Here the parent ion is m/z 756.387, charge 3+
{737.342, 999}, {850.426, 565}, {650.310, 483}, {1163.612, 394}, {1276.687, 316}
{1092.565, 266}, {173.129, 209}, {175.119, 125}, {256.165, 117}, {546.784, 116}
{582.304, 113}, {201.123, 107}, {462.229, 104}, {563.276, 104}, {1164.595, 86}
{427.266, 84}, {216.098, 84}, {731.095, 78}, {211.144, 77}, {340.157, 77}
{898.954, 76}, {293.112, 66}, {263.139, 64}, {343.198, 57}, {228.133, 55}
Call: AALSQYEEVLAK(gg)LSSTATDR 99%
Modified residues: a diglycine remnant of ubiquitin on K12 | Calculated mass: 2266.1441 Da | Intensity explained: 83% | Protein: Ras-GEF domain-containing family member 1B (Rasgef1b, Q8JZL7) | Protein positions: 165-184 | Taxon: Mus musculus | Specificity: one end was not made by the enzyme | Stretches of unproven order: A1-L3, Y6-V9, A17-D19
Annotation: 173.129 is int. LS-CO, 175.119 is y1, 201.123 is int. LS, 216.098 is int. SQ, 256.165 is b3, 293.112 is int. YE, 343.198 is b4, 427.266 is int. LAK(gg), 462.229 is y4, 546.784 is y9^2+, 563.276 is y5, 582.304 is y10^2+, 650.310 is y6, 737.342 is y7, 850.426 is y8, 898.954 is y15^2+, 1092.565 is y9, 1276.687 is y11

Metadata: Derived from Mus musculus. The protein sample was treated with trypsin for digestion. The peptide ions were fragmented by HCD; the mass spectrometer was Q Exactive.